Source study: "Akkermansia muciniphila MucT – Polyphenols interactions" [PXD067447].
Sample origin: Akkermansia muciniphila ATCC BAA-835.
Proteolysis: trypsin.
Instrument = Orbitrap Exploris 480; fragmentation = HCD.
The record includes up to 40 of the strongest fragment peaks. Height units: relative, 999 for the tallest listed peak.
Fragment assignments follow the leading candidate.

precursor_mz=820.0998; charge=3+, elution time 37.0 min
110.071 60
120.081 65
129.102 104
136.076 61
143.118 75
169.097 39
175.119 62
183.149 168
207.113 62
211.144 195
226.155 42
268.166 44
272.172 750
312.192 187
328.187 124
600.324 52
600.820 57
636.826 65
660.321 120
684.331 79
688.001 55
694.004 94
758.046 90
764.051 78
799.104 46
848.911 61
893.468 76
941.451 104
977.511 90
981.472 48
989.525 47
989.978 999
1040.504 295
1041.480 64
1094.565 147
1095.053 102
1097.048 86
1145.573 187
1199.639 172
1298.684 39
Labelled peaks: 175.119 [y1 +R] | 272.172 [y2 +P] | 207.113 [a2] | 110.071 [Imm-H] | 120.081 [Imm-F]
Leading candidate: SFPAPKFDPTVTVSFHLTVDPR, uncertain